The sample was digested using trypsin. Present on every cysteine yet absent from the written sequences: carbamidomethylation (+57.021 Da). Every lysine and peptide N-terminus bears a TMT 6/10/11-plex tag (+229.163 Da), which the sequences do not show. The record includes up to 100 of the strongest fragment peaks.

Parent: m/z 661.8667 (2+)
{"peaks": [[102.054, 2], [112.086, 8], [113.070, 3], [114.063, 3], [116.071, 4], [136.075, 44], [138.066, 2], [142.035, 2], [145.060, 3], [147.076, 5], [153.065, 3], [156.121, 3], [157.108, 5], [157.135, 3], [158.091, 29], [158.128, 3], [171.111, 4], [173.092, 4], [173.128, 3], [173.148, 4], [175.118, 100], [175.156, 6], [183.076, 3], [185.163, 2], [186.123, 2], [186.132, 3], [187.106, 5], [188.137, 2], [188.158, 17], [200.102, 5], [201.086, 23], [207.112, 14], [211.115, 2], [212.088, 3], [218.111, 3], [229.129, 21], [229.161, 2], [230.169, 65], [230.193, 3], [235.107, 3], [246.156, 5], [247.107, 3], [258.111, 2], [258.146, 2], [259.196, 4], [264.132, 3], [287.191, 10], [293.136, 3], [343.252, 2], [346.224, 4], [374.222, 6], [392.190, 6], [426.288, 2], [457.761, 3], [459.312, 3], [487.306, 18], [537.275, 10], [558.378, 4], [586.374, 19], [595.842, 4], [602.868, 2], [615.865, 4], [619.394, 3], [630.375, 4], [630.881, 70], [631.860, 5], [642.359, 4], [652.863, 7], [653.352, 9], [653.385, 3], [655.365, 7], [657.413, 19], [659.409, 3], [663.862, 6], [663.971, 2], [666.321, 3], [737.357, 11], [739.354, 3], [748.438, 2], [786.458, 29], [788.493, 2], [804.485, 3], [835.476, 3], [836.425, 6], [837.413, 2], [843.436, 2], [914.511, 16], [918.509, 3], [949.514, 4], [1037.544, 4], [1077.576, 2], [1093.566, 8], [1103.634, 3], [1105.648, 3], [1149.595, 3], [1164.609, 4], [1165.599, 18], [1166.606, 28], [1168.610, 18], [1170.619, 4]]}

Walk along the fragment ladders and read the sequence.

For the precursor at m/z 661.8667 in charge state 2+, the neutral mass is 1321.719 Da.

y ions in order from the C-terminus, measured from water plus a proton (19.018):
y1 175.118: +156.100 = R
y2 246.156: +71.038 = A
y4 537.275: +291.119 = a gap that may be Q + Y (this step gives no order)
y5 666.321: +129.046 = E
y6 737.357: +71.036 = A
y7 836.425: +99.068 = V
y8 949.514: +113.089 = L/I
How far from the last y ion to MH+? 373.21 = a gap that may be G + S, after taking off the terminal +229.16 (this step gives no order)

Reading from the N-terminal end, the b series starts at a proton (1.007):
b1 287.191: +286.184 = G with the terminal +229.16
b2 374.222: +87.031 = S
b3 487.306: +113.084 = L/I
b4 586.374: +99.068 = V
b5 657.413: +71.039 = A
b6 786.458: +129.045 = E
b7 914.511: +128.053 = Q
b8 1077.576: +163.065 = Y
From the last b ion to the whole peptide (MH+ - H2O): 227.14 = a gap that may be A + R, or L/I + N, or Q + V (this step gives no order)

The peptide assignment is GSIVAEQYAR, for which the calculated mass is 1321.719 Da. These steps cannot tell L from I.

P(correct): 99%
What each peak is: y1+ 175.12, y2+ 246.16, y4+ 537.28, y5+ 666.32, y6+ 737.36, y7+ 836.43, y8+ 949.51, b1+ 287.19, b2+ 374.22, b3+ 487.31, b4+ 586.37, b5+ 657.41, b6+ 786.46, b7+ 914.51, b8+ 1077.58, y1-H2O+ 157.11, y1-NH3+ 158.09, y2-NH3+ 229.13, y3-NH3+ 392.19, a1+ 259.20, a2+ 346.22, a3+ 459.31, a4+ 558.38, precursor-H2O++ 652.86, precursor-NH3++ 653.35, int VA 171.11, int AE-CO 173.09, int AE-H2O 183.08, int AE 201.09, int YA-CO 207.11, int YA 235.11, immonium E 102.05, immonium R-NH3 112.09, immonium Y 136.08, intact tag 230.17